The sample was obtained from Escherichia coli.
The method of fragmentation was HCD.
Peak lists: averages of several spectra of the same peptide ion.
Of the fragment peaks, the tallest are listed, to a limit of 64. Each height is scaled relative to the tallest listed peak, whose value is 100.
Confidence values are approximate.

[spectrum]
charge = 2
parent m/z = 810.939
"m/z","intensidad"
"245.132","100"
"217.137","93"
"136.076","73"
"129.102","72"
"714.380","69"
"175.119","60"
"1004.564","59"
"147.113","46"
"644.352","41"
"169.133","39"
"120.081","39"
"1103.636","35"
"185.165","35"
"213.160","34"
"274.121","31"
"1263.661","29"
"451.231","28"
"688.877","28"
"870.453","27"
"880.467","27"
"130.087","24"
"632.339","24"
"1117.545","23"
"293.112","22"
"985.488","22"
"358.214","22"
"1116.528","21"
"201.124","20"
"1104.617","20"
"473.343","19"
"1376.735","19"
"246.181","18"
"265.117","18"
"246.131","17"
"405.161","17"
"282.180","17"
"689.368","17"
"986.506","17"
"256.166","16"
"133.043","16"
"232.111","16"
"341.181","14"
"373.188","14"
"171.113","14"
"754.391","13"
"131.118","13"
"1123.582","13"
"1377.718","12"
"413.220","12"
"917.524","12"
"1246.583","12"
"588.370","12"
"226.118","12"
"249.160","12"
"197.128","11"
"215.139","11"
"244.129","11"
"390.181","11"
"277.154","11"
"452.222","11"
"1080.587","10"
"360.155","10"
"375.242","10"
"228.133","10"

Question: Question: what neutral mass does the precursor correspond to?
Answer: The expression (m/z − 1.00728) × 2 evaluates to 1619.863 Da.

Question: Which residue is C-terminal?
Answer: K (lysine).

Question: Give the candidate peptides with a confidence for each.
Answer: IMLC[+57.0215]VSDTIDKVVK
Match confidence: confident

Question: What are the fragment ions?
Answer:
* 147.113 = y1
* 246.181 = y2
* 473.343 = y4
* 588.370 = y5
* 917.524 = y8
* 1004.564 = y9
* 1103.636 = y10
* 1263.661 = y11
* 632.339 = y11++
* 1376.735 = y12
* 688.877 = y12++
* 754.391 = y13++
* 245.132 = b2
* 358.214 = b3
* 129.102 = y1-H2O
* 130.087 = y1-NH3
* 217.137 = a2
* 373.188 = internal LC[+57.0215]V
* 405.161 = internal MLC[+57.0215]
* 133.043 = immonium C(cam)
* 246.131 = b2 isotope
* 689.368 = y12++ isotope
* 1377.718 = y12 isotope

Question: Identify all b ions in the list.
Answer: b2 and b3.

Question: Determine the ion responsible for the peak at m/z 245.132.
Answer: m/z 245.132 is b2: the first 2 residues (IM), charge 1+.

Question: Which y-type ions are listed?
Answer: y1, y2, y4, y5, y8, y9, y10, y11, y12 and y13.